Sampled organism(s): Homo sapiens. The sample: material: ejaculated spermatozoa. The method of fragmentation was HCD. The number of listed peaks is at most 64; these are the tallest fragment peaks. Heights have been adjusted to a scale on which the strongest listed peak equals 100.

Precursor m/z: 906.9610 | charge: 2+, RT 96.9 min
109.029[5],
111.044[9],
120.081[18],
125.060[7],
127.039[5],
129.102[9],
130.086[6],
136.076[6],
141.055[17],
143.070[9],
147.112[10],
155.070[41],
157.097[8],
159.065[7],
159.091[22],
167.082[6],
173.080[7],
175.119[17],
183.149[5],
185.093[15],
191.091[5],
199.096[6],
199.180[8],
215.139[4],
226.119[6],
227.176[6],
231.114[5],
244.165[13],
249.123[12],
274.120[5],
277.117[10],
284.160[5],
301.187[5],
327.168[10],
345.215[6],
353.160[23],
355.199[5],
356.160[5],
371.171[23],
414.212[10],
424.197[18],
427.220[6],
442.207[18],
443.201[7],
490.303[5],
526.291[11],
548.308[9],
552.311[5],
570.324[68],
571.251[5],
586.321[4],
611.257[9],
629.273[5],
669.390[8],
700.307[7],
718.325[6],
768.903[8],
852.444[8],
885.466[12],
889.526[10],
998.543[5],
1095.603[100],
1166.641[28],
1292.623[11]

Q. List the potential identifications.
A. EFPSWAPLSEVPQTPK, probability 99%

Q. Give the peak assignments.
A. 120.081 -> immonium F; 129.102 -> y1-H2O; 130.086 -> y1-NH3; 147.112 -> y1; 157.097 -> int(PS-CO); 159.091 -> immonium W; 167.082 -> int(PS-H2O); 185.093 -> int(PS); 226.119 -> int(PQ); 244.165 -> y2; 249.123 -> a2; 274.120 -> int(SW); 277.117 -> b2; 327.168 -> int(PQT); 345.215 -> y3; 353.160 -> int(PSW-H2O); 356.160 -> b3-H2O; 371.171 -> int(PSW); 427.220 -> int(PLSE); 442.207 -> int(PSWA); 443.201 -> b4-H2O; 548.308 -> y10++; 552.311 -> y5-H2O; 570.324 -> y5; 629.273 -> b5-H2O; 669.390 -> y6; 700.307 -> b6-H2O; 718.325 -> b6; 768.903 -> y14++; 885.466 -> y8; 998.543 -> y9; 1095.603 -> y10; 1166.641 -> y11

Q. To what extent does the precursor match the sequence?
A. That is an error of -1.1 ppm, since the calculated m/z is 906.9620.